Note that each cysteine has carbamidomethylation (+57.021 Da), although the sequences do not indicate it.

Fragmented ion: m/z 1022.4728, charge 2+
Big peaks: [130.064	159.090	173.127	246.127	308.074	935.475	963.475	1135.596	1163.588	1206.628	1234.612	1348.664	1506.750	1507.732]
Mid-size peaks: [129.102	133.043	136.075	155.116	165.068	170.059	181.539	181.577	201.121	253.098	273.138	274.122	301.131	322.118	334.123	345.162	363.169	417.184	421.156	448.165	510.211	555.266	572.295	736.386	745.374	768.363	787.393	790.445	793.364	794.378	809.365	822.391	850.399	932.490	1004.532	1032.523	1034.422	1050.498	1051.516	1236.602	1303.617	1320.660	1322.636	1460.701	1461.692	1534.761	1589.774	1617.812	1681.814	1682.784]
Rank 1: LGMDGYRGISLANWM[Oxidation]CLA, probability 0.99
Mods: oxidation on M15 | Elemental formula: C88H138N24O26S3 | Precursor error: -3.2 ppm | Cleavages seen: 10 of 17 | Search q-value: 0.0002 | Protein's organism: Homo sapiens | Stretches of unproven order: L1-D4, G5-R7, C16-A18
Peak labels: 133.043 immonium C(cam) | 136.075 immonium Y | 159.090 immonium W | 345.162 y3-H2O | 363.169 y3 | 417.184 b4 | 421.156 internal M[Oxidation]CL | 448.165 internal NWM[Oxidation] | 510.211 y4 | 793.364 b7 | 822.391 a8 | 850.399 b8 | 935.475 a9 | 963.475 b9 | 1050.498 b10 | 1135.596 a11 | 1163.588 b11 | 1206.628 a12 | 1234.612 b12 | 1348.664 b13 | 1506.750 a14 | 1534.761 b14 | 1681.814 b15

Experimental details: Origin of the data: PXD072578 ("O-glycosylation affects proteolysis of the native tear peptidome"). Organism of origin: Homo sapiens. The sample: material: tear fluid; extract: endogenous peptides (10 kDa filtrate). Proteolytic digestion was not part of the sample preparation. The instrument was Orbitrap Eclipse, and the fragmentation method was HCD.